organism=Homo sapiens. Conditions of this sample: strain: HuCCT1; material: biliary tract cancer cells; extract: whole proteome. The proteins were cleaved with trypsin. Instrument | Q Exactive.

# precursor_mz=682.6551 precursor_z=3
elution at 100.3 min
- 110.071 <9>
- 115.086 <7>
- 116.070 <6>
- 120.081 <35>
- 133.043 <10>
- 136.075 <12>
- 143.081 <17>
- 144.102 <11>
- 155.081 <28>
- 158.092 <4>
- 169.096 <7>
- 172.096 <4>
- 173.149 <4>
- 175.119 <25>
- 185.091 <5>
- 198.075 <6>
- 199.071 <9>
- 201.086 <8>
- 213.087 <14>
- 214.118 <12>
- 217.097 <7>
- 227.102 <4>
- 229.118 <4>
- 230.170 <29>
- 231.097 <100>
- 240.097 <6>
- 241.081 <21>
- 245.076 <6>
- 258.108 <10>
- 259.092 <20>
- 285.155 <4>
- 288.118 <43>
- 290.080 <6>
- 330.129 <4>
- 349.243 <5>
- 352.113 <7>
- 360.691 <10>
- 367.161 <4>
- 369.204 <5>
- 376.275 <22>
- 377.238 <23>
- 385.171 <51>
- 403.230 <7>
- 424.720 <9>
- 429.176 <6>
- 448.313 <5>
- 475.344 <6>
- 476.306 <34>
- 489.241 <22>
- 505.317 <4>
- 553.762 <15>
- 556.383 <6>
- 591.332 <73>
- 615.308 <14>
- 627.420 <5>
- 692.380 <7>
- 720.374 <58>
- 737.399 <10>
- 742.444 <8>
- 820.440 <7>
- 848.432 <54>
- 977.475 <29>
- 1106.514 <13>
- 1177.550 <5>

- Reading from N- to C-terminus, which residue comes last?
  It is aspartate (D).

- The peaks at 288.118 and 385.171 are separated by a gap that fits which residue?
  Here the gap is 97.053, a match for proline (P) with its residue mass of 97.053.

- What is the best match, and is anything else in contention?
  1. [TMT6plex]-FVDEQEEAAAAAAEPGPD - 0.99

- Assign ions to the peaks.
  int(AA-CO) (115.086) | immonium F (120.081) | int(AA) (143.081) | int(PG) (155.081) | int(EA) (201.086) | y_2-H2O (213.087) | int(AAA) (214.118) | int(EP) (227.102) | tag ion (230.170) | y_2 (231.097) | int(EQ-H2O) (240.097) | int(EE-H2O) (241.081) | int(DE) (245.076) | int(EQ) (258.108) | int(EE) (259.092) | int(AAAA) (285.155) | y_3 (288.118) | int(EEA) (330.129) | a_1 (349.243) | y_4-H2O (367.161) | b_1 (377.238) | y_4 (385.171) | a_2 (448.313) | b_2 (476.306) | b_3 (591.332) | a_4 (692.380) | b_4 (720.374) | a_5 (820.440) | b_5 (848.432) | b_6 (977.475) | b_7 (1106.514) | b_8 (1177.550)

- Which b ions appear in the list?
  b1, b2, b3, b4, b5, b6, b7 and b8.

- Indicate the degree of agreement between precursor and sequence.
  Theoretical m/z = 682.6549, thus error = +0.3 ppm.

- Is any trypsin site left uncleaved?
  Zero missed sites.